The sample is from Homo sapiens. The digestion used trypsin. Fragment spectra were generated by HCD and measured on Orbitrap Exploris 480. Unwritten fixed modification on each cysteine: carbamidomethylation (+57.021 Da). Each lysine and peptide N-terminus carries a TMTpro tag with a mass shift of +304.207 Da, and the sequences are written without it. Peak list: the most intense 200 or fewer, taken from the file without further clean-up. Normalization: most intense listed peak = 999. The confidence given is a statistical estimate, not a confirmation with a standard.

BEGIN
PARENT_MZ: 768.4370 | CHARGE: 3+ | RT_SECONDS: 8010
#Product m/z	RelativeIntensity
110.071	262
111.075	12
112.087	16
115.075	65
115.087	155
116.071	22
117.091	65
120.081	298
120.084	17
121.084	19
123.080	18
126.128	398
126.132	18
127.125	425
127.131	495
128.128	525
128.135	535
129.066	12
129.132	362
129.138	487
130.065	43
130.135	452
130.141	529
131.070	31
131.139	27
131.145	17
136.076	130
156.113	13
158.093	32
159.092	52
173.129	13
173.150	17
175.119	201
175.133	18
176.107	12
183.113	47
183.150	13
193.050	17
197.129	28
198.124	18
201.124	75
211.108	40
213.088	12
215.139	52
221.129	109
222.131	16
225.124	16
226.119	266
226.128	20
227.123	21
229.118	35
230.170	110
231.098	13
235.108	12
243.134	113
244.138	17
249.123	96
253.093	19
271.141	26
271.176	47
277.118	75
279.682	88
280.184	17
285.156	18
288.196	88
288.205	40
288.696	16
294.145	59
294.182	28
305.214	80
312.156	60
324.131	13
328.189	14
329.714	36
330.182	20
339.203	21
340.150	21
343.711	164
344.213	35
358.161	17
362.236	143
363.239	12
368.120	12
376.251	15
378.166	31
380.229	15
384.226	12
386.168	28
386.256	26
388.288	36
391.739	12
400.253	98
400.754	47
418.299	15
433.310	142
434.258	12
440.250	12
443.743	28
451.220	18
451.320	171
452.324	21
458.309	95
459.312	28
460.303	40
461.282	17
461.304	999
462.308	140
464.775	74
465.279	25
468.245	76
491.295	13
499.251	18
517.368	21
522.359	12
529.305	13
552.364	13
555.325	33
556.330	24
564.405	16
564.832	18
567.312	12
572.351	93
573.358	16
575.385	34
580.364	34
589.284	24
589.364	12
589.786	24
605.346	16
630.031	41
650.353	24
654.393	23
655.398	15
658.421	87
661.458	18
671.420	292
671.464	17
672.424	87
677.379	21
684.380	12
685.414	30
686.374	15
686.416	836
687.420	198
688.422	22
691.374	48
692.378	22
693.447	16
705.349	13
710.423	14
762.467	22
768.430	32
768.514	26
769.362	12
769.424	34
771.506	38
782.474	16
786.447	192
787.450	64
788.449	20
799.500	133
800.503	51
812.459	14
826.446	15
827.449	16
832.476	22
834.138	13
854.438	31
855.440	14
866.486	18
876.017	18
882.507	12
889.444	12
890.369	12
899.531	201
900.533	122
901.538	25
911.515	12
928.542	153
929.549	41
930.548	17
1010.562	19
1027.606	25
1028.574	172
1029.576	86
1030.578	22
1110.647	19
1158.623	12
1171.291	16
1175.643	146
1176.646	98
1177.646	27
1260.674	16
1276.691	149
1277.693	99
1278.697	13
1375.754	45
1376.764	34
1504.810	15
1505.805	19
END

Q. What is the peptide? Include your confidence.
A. GVPQIEVTFEIDVNGILR - 99%

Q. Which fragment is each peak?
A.
461.304	b2
686.416	b4
128.135	reporter ion
130.141	reporter ion
128.128	reporter ion
127.131	reporter ion
129.138	reporter ion
130.135	reporter ion
127.125	reporter ion
126.128	reporter ion
129.132	reporter ion
120.081	immonium F
671.420	y6
226.119	int. PQ
175.119	y1
899.531	y8
687.420	b4 M+1
786.447	y7
1028.574	y9
928.542	b6
1276.691	y11
1175.643	y10
362.236	b1
433.310	a2
462.308	b2 M+1
799.500	b5
900.533	y8 M+1
243.134	int. IE
221.129	int. TF-CO
1277.693	y11 M+1
1176.646	y10 M+1
249.123	int. TF
458.309	y4
572.351	y5
658.421	a4
672.424	y6 M+1
1029.576	y9 M+1
305.214	intact tag
468.245	int. PQIE
201.124	int. VT
277.118	int. FE
787.450	y7 M+1
215.139	int. IE-CO
800.503	b5 M+1
183.113	int. VT-H2O
271.176	y2-NH3
1375.754	y12
929.549	b6 M+1
211.108	int. EV-H2O
288.205	y2
771.506	a5
229.118	int. EV
1376.764	y12 M+1
555.325	y5-NH3
158.093	y1-NH3
378.166	int. TFE
197.129	int. VP
386.168	int. DVNG
459.312	y4 M+1
1177.646	y10 M+2
131.139	reporter ion
271.141	int. VNG
901.538	y8 M+2
1027.606	b7
556.330	y5-NH3 M+1
654.393	y6-NH3
1030.578	y9 M+2
688.422	b4 M+2
339.203	int. PQI
227.123	int. PQ M+1
340.150	int. EID-H2O
788.449	y7 M+2
1110.647	b8-H2O
1505.805	y13 M+1
1010.562	y9-H2O
121.084	immonium F M+1
198.124	int. PQ-CO
126.132	reporter ion
285.156	int. NGI
930.548	b6 M+2
358.161	int. EID
244.138	int. IE M+1
131.145	reporter ion
225.124	int. IE-H2O
573.358	y5 M+1
222.131	int. TF-CO M+1
112.087	immonium R-NH3
782.474	b5-NH3
1504.810	y13
655.398	y6-NH3 M+1
328.189	int. IDV
1278.697	y11 M+2
173.129	int. VT-CO
363.239	b1 M+1
882.507	y8-NH3
384.226	int. VNGI
567.312	int. PQIEV
1158.623	y10-NH3
911.515	b6-NH3

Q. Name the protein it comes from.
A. Endoplasmic reticulum chaperone BiP (HSPA5, P11021), residues 493 to 510.

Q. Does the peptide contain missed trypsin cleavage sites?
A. Zero.